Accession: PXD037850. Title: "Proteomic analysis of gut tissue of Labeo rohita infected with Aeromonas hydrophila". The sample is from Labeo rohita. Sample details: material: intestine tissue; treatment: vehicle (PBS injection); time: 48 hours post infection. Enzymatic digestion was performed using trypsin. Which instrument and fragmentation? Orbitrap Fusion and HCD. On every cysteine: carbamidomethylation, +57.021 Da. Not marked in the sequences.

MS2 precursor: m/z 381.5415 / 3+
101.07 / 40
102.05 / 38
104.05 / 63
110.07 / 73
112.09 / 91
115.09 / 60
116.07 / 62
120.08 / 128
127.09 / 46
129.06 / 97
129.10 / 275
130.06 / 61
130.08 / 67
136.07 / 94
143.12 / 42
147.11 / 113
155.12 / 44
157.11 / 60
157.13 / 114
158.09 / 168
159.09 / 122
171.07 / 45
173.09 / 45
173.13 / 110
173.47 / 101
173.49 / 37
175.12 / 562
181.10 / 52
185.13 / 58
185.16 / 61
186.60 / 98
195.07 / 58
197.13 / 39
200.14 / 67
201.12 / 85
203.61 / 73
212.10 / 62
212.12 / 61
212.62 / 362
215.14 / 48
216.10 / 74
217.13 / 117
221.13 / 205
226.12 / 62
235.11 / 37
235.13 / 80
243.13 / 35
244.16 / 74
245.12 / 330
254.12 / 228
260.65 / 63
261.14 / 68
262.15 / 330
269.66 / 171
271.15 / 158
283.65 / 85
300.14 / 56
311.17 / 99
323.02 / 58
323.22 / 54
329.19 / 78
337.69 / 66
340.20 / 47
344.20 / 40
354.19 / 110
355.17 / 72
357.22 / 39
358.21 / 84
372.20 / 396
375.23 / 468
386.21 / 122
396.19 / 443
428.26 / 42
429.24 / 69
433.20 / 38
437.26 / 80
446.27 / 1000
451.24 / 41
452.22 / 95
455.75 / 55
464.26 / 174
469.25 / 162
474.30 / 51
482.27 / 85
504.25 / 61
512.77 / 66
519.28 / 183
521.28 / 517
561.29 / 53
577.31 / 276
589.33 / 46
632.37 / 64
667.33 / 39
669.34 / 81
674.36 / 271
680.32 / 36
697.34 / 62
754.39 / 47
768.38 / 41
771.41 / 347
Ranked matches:
#1 TNRPPMALSR - 99%
PTMs: none; Mass error: +0.1 ppm; Matched intensity: 59%; Bond coverage: 9 of 9; Order not shown by the fragments: none
Annotated peaks:
175.12,y1 +R
262.15,y2 +S
375.23,y3 +L
446.27,y4 +A
577.31,y5 +M
674.36,y6 +P
337.69,y6(2+)
771.41,y7 +P
386.21,y7(2+)
464.26,y8(2+) +R
521.28,y9(2+) +N
216.10,b2 +TN
372.20,b3 +R
186.60,b3(2+)
469.25,b4 +P
235.13,b4(2+)
283.65,b5(2+) +P
697.34,b6 +M
768.38,b7 +A
157.11,y1-18
158.09,y1-17
245.12,y2-17
357.22,y3-18
358.21,y3-17
428.26,y4-18
429.24,y4-17
754.39,y7-17
455.75,y8-17(2+)
512.77,y9-17(2+)
354.19,b3-18
355.17,b3-17
451.24,b4-18
452.22,b4-17
226.12,b4-18(2+)
344.20,a3
669.34,a6
157.13,int AL-28
173.13,int LS-28
185.13,int AL
201.12,int LS
271.15,int NR
300.14,int PMA
104.05,immonium M
112.09,immonium R-17